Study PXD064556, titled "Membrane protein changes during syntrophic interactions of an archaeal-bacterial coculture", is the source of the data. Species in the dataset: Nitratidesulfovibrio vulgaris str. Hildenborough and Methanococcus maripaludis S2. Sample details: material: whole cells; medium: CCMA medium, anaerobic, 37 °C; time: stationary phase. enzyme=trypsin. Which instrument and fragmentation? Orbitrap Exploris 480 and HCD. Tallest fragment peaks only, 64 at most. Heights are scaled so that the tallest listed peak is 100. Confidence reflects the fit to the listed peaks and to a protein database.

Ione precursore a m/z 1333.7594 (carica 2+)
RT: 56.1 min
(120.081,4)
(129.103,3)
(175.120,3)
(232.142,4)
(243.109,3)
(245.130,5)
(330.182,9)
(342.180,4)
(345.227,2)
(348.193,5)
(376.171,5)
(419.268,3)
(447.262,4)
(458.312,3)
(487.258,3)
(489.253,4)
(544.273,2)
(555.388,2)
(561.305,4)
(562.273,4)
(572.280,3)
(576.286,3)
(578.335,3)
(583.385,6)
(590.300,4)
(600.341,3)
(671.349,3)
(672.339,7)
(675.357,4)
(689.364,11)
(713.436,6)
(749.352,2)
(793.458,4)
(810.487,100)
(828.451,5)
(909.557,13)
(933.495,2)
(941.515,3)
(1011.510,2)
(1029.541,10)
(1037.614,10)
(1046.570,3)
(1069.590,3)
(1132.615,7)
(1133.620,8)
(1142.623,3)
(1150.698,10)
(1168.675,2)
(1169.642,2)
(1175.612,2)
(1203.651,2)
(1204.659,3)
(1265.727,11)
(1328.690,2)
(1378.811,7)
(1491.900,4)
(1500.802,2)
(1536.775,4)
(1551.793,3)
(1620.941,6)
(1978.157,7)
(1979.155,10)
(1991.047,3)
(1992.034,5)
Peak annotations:
y1 +R	175.12
y2 +G	232.14
y3 +L	345.23
y4 +L	458.31
y7 +PSA	713.44
y8 +P	810.49
y9 +V	909.56
y10 +Q	1037.61
y11 +L	1150.70
y12 +D	1265.73
y13 +L	1378.81
y14 +L	1491.90
y15 +E	1620.94
y18 +PFI	1978.16
b3 +VTF	348.19
b4 +V	447.26
b5 +N	561.31
b6 +Q	689.36
b8 +PF	933.50
b9 +I	1046.57
b10 +E	1175.61
y8-17	793.46
b3-18	330.18
b5-17	544.27
b6-18	671.35
b6-17	672.34
b9-17	1029.54
a4	419.27
internal-NQ	243.11
internal-PF	245.13
internal-VNQ	342.18
internal-PFIE	487.26
internal-PFIEL	600.34
immonium F	120.08
y18+i	1979.16
Peptide call: VTFVNQPFIELLDLQVPPSALLGR
Match probability: 99%
Other candidates: none
Formula: C125H200N30O34
Calculated mass: 2665.4843 Da
Intensity explained: 74%
Cleavages seen: 18 of 23
Organism: Nitratidesulfovibrio vulgaris